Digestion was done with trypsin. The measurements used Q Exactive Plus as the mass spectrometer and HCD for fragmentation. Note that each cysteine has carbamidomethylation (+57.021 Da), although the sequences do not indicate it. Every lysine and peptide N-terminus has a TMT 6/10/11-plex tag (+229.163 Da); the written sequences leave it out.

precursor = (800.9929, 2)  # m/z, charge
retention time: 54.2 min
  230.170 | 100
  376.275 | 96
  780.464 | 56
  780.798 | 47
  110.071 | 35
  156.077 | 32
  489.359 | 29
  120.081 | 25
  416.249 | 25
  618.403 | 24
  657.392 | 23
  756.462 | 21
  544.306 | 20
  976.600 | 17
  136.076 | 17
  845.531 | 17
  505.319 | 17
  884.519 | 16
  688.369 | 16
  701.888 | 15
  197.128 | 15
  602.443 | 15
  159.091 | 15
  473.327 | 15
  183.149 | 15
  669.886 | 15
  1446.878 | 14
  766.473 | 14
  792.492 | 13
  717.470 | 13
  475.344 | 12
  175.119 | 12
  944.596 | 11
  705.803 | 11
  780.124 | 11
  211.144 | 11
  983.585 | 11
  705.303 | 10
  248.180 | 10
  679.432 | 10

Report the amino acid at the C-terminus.
Lysine, K.

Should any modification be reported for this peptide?
No modification to report.

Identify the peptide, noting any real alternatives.
1. WQLVQVLEK: 99%

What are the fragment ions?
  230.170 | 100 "tag ion"
  376.275 | 96 "y1"
  780.464 | 56 "?"
  780.798 | 47 "?"
  110.071 | 35 "?"
  156.077 | 32 "?"
  489.359 | 29 "?"
  120.081 | 25 "?"
  416.249 | 25 "b1"
  618.403 | 24 "y3"
  657.392 | 23 "b3"
  756.462 | 21 "b4"
  544.306 | 20 "b2"
  976.600 | 17 "?"
  136.076 | 17 "?"
  845.531 | 17 "y5"
  505.319 | 17 "y2"
  884.519 | 16 "b5"
  688.369 | 16 "?"
  701.888 | 15 "?"
  197.128 | 15 "?"
  602.443 | 15 "?"
  159.091 | 15 "imm. W"
  473.327 | 15 "?"
  183.149 | 15 "?"
  669.886 | 15 "?"
  1446.878 | 14 "?"
  766.473 | 14 "?"
  792.492 | 13 "?"
  717.470 | 13 "y4"
  475.344 | 12 "?"
  175.119 | 12 "?"
  944.596 | 11 "y6"
  705.803 | 11 "?"
  780.124 | 11 "?"
  211.144 | 11 "?"
  983.585 | 11 "b6"
  705.303 | 10 "?"
  248.180 | 10 "?"
  679.432 | 10 "?"

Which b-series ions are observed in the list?
b1, b2, b3, b4, b5 and b6.

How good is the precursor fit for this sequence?
Calculation gives m/z 800.9950, hence an error of -2.6 ppm.